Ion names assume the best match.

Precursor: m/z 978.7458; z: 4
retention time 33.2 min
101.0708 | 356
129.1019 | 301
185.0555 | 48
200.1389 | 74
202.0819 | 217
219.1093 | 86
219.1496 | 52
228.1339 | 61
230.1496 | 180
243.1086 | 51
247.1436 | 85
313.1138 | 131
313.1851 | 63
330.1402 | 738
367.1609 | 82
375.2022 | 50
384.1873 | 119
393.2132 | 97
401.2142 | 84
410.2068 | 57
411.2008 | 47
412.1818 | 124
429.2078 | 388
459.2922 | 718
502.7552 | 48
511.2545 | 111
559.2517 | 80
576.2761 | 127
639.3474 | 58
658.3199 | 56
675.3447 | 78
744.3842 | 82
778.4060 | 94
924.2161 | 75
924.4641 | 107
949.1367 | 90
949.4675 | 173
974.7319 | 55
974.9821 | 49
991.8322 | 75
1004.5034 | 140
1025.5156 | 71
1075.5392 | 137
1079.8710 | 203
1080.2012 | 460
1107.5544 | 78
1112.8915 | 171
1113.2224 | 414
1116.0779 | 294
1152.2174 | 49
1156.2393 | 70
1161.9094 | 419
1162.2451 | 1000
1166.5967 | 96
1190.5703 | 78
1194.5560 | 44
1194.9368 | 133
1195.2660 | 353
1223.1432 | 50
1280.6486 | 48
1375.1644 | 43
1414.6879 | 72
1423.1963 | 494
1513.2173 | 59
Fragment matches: 1162.2451 = y31+++ M+1, 330.1402 = b3+, 459.2922 = y4+, 1423.1963 = y26++, 1080.2012 = y29+++ M+1, 1161.9094 = y31+++, 1113.2224 = y30+++ M+1, 429.2078 = b4+, 101.0708 = imm Q, 1195.2660 = y32+++ M+1, 129.1019 = y1-H2O+, 1116.0779 = y20++, 202.0819 = b2+, 1079.8710 = y29+++, 230.1496 = y4++, 949.4675 = y26+++ M+1, 1112.8915 = y30+++, 1004.5034 = y9+, 1075.5392 = y10+, 1194.9368 = y32+++, 313.1138 = b3-NH3+, 576.2761 = b5+, 412.1818 = b4-NH3+, 511.2545 = internal FVYT, 393.2132 = internal YTK, 1166.5967 = y21++, 778.4060 = y7+, 949.1367 = y26+++, 247.1436 = internal VF, 401.2142 = a4+, 744.3842 = y20+++, 559.2517 = b5-NH3+, 1107.5544 = y20-NH3++, 675.3447 = b6+, 1190.5703 = y11+, 991.8322 = y27+++, 200.1389 = internal QV-CO, 1414.6879 = y13-H2O+, 1025.5156 = y28+++, 313.1851 = internal PSK, 228.1339 = internal QV, 410.2068 = internal FVY, 658.3199 = b6-NH3+, 219.1496 = internal VF-CO, 243.1086 = internal NQ, 1223.1432 = y22++, 375.2022 = internal QVF, 502.7552 = y9++, 185.0555 = b2-NH3+, 1280.6486 = y23++, 411.2008 = b4-H2O+
ID: SNQVFVYTKPGMDITPTVMKELNKDAPEGFDPSKK (0.99)
Modifications: none
Elemental formula: C174H275N43O55S2
Theoretical neutral mass: 3910.9485 Da
Error: +1.4 ppm
Explained intensity: 91%
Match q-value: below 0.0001
From protein: Outer membrane chaperone Skp (OmpH) (Amuc_0405, B2UND1)
Residues: 163-197
Protein's organism: Akkermansia muciniphila
Order not fixed by the main ion series: S1-N2, P10-M12, P16-K24, P27-E28, G29-D31, P32-K35

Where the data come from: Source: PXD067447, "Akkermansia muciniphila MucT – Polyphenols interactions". Derived from Akkermansia muciniphila ATCC BAA-835. Experimental condition: strain: MucT (ATCC BAA-835); material: cells; medium: basal medium; treatment: vehicle control; time: 21 h. Protease used: trypsin. The measurements used Orbitrap Exploris 480 as the mass spectrometer and HCD for fragmentation.